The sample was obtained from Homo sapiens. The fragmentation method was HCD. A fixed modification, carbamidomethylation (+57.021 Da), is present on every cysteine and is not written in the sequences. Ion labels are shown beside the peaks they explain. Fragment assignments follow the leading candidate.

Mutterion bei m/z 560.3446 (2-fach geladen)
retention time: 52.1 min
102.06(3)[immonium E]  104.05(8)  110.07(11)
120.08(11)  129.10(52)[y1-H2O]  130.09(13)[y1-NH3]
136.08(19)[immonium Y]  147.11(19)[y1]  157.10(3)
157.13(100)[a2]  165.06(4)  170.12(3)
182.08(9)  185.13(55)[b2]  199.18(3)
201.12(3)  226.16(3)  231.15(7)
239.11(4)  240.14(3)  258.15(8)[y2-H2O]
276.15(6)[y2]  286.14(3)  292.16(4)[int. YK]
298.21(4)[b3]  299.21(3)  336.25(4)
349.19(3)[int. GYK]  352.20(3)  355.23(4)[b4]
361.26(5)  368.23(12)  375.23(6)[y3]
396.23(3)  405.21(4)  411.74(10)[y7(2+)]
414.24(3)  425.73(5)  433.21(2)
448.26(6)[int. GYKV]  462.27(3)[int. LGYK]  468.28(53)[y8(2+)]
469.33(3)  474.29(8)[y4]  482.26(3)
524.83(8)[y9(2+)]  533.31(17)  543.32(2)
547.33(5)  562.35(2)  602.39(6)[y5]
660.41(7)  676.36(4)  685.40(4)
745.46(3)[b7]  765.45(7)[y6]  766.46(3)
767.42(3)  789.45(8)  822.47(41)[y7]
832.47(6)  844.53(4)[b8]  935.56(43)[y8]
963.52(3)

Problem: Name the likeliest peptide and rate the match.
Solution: AILGYKVVEK
Certainty: 99%

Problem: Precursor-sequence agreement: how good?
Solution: The error is +4.2 ppm relative to the theoretical m/z of 560.3422.

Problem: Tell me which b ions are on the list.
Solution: b2, b3, b4, b7 and b8.

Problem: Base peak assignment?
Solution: The peak at m/z 157.13 comes from a2, that is, the first 2 residues (AI), charge 1+, minus CO.